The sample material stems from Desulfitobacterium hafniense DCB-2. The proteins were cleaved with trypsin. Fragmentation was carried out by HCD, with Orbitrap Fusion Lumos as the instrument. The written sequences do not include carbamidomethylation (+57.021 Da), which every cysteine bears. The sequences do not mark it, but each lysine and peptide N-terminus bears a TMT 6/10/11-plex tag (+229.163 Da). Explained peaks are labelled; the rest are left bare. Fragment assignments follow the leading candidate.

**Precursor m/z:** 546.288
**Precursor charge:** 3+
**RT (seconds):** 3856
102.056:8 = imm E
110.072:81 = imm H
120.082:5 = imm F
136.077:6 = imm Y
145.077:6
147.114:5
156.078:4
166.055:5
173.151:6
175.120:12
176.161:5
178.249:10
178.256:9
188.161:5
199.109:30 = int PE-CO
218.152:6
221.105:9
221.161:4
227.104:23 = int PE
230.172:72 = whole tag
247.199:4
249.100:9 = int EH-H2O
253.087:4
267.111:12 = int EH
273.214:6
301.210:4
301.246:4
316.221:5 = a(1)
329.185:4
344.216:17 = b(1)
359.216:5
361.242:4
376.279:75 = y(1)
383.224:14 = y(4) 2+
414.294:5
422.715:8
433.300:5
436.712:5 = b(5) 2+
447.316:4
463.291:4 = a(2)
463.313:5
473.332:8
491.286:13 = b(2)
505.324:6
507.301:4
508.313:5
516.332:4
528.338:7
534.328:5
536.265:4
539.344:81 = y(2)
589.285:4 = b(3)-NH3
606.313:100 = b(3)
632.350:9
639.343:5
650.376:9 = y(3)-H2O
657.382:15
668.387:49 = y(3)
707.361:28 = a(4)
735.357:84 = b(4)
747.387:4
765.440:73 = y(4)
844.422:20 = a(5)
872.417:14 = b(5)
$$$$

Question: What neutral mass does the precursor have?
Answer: Using (m/z − 1.00728) × 3, the mass is 1635.842 Da.

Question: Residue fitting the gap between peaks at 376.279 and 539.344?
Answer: Gap: 163.065 | Match: tyrosine (Y) | Residue mass: 163.063

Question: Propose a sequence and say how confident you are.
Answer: NFDEHPEYK
Assignment confidence: 99%

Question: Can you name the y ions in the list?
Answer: y1, y2, y3 and y4.